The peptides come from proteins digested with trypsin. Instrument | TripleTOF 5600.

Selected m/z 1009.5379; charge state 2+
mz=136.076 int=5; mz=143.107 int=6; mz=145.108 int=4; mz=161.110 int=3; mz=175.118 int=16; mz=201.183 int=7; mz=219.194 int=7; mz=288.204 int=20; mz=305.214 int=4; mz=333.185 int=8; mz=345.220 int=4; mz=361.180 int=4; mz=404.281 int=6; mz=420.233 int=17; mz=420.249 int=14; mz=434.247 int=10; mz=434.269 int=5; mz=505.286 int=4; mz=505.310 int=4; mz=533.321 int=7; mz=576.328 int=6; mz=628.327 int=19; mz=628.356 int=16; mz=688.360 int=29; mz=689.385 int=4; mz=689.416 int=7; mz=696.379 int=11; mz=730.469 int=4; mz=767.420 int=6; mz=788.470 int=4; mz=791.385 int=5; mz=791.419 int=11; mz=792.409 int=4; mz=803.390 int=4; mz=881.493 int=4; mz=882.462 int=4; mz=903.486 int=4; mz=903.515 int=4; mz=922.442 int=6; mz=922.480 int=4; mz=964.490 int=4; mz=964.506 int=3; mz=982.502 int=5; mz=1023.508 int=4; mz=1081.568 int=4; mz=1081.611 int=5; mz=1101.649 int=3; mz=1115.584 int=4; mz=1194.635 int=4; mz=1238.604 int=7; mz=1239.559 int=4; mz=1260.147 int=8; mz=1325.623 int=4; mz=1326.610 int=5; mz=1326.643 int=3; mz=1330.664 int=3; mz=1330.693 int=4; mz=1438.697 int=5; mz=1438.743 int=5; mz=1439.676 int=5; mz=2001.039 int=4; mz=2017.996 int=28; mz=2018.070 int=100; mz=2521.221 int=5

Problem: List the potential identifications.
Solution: (itraq8)-EAALVDVVNDGVEDLR
P(correct): 99%
Also possible: n/a

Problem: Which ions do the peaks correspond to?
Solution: 175.12 y1; 288.20 y2; 305.21 tag ion; 434.25 b1; 505.29 b2; 576.33 b3; 688.36 y6; 689.42 b4; 788.47 b5; 803.39 y7; 903.52 b6; 1101.65 b8; 1115.58 y10; 1330.69 b10; 2018.07 precursor

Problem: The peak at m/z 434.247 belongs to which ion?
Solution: The identity of the m/z 434.247 peak is b1: the first residue (E), charge 1+.